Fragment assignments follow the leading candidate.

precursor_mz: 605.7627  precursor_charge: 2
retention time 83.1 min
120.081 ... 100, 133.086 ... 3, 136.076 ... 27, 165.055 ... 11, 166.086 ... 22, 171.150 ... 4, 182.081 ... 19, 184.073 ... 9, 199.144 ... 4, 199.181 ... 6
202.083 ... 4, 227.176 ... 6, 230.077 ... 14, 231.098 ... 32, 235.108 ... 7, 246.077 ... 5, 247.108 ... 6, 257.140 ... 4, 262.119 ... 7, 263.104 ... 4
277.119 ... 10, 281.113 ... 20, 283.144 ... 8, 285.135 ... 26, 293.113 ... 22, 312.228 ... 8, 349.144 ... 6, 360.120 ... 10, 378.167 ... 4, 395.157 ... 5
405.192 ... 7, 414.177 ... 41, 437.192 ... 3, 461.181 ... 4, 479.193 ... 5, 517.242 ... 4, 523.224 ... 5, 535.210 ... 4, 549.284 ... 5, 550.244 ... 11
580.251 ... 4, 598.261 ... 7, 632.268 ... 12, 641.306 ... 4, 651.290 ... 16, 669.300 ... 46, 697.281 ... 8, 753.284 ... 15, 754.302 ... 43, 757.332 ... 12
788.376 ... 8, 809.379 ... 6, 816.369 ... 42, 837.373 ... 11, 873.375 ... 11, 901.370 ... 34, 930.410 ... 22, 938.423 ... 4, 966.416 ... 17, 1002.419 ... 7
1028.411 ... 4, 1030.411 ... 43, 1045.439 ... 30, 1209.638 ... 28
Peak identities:
| m/z | ion |
|---|---|
| 120.08 | Imm-F |
| 669.30 | b6 |
| 816.37 | b7 |
| 414.18 | b3 |
| 1045.44 | b9 |
| 285.14 | b2 |
| 930.41 | b8 |
| 166.09 | y1 |
| 281.11 | y2 |
| 651.29 | b6-H2O |
| 230.08 | internal ND |
| 632.27 | internal PSAFND |
| 788.38 | a7 |
| 598.26 | b5 |
| 262.12 | internal FN |
| 395.16 | y3 |
| 523.22 | b9 2+ |
| 580.25 | b5-H2O |
| 263.10 | y2-H2O |
| 1028.41 | b9-NH3 |
| 202.08 | internal ND-CO |
| 641.31 | a6 |
| 517.24 | internal PSAFN |
| 257.14 | a2 |
Putative peptide: FHEPSAFNDF [0.99]
PTMs: none; Elemental formula: C57H71N13O17; Monoisotopic mass: 1209.5091 Da; Precursor error: +1.5 ppm; Explained intensity: 48%; Observed mass: 1209.511 Da; Residues whose order the peaks leave open: F1-H2, P4-S5
Likely also present: RMFDM(+15.99)GFEY/2 at m/z 606.25, with y1 182.08, b4 550.24, b5 697.28, b6 754.30, b7 901.37, b8 1030.41

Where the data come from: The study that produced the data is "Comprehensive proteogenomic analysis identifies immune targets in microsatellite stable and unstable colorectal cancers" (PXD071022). The sample originates from Homo sapiens. Sample conditions: material: primary tumor tissue (colon); clinical group: colorectal adenocarcinoma; extract: HLA class I peptides (W6/32 immunoprecipitation). Undigested sample; no protease applied. Measured on Orbitrap Ascend.